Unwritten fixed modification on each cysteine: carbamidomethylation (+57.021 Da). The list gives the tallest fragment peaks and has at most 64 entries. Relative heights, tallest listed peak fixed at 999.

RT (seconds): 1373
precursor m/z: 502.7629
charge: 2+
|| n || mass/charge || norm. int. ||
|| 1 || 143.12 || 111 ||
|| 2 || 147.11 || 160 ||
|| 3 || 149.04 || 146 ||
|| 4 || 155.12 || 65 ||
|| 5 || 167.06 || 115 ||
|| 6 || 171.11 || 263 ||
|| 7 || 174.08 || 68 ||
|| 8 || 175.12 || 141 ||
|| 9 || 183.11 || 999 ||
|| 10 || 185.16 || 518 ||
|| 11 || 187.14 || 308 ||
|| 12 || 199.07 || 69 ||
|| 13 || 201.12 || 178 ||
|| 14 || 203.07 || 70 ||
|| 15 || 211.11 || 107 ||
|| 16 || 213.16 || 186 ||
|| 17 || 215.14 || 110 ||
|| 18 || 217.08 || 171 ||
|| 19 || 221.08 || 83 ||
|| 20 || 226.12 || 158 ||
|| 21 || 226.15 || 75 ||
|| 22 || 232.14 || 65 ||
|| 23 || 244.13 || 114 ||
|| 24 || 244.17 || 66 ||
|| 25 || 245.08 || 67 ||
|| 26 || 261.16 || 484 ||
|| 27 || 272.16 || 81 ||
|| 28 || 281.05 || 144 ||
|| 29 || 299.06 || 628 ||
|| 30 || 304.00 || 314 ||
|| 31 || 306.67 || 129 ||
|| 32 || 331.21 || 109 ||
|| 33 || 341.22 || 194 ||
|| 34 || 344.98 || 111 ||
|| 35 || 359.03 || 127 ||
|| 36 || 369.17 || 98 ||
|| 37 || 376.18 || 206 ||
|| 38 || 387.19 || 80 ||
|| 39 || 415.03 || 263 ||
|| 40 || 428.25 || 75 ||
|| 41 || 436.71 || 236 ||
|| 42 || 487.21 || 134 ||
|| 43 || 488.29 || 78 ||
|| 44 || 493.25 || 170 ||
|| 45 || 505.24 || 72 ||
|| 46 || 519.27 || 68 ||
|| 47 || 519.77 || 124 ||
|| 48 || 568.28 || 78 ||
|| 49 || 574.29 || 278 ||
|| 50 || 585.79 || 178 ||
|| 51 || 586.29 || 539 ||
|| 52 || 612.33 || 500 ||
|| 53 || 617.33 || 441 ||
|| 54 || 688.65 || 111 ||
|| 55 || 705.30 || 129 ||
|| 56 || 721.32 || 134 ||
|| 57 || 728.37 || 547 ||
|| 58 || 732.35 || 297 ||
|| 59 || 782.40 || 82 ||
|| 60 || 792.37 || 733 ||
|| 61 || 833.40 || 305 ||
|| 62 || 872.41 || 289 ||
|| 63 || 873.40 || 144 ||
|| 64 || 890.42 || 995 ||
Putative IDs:
* VIAM[Oxidation]NEVGR 90%
Molecular formula: C41H73N13O14S; Calculated monoisotopic mass: 1003.5121 Da; Observed mass: 1003.511 Da
Peak labels: 792.37 is y7, 728.37 is y7-CH4SO, 185.16 is a2, 574.29 is y5, 213.16 is b2, 175.12 is y1, 721.32 is y6, 331.21 is y3, 232.14 is y2
Another precursor seems to contribute: IGTDIQDNK, charge 2, m/z 502.26; its peaks: 147.11 is y1, 171.11 is b2, 261.16 is y2, 272.16 is b3, 376.18 is y3, 387.19 is b4, 617.33 is y5, 732.35 is y6, 890.42 is y8

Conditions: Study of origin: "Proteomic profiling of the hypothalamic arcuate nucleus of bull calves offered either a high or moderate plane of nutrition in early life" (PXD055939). Organism of origin: Bos taurus. Sample conditions: material: hypothalamic arcuate nucleus. For digestion, trypsin was used. Instrument: Q Exactive HF; fragmentation: HCD.